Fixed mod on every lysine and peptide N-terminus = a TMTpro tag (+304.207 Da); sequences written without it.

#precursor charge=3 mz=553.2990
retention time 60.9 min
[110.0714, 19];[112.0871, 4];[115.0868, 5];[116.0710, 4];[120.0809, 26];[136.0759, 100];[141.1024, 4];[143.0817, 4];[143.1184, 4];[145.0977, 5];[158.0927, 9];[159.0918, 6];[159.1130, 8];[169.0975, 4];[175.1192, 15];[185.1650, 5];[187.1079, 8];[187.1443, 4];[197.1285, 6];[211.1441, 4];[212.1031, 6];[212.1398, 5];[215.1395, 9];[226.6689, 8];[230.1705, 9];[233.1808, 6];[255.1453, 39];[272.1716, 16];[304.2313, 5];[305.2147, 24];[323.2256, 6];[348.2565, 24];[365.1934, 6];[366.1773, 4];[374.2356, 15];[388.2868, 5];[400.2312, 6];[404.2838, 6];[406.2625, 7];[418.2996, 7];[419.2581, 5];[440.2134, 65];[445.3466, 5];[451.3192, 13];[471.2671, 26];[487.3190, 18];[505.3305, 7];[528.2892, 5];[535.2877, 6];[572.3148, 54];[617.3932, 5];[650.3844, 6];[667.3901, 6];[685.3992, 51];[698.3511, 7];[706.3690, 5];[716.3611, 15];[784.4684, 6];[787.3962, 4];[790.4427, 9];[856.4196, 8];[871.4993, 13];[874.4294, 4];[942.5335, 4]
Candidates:
* C[Dioxidation]LYASVLTAQPR - 90%
PTMs: dioxidation on C1
Formula: C66[13C]7H121N17[15N]2O22S
Calculated mass: 1656.8830 Da
Mass error: -4.7 ppm
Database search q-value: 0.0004
Organism: Homo sapiens
Measured neutral mass: 1656.875 Da
Residues the ladder does not order: L2-Y3
Matched peaks:
  112.09 Imm-R-NH3
  136.08 Imm-Y
  158.09 y1-NH3
  159.11 internal SV-CO
  169.10 internal SV-H2O
  175.12 y1
  187.11 internal SV
  187.14 internal LT-CO
  197.13 internal LT-H2O
  215.14 internal LT
  255.15 y2-NH3
  272.17 y2
  305.21 tag ion
  400.23 y3
  440.21 b1
  471.27 y4
  535.29 b2-H2O
  572.31 y5
  667.39 y6-H2O
  685.40 y6
  698.35 b3-H2O
  716.36 b3
  784.47 y7
  787.40 b4
  856.42 b5-H2O
  871.50 y8
  874.43 b5
  942.53 y9

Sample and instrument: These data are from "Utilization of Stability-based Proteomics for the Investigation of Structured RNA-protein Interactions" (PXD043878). Sample organism: Homo sapiens. Sample conditions: strain: LNCaP; material: nuclear lysate. Digestion was done with trypsin. The instrument in this experiment was Orbitrap Exploris 480; ions were fragmented by HCD.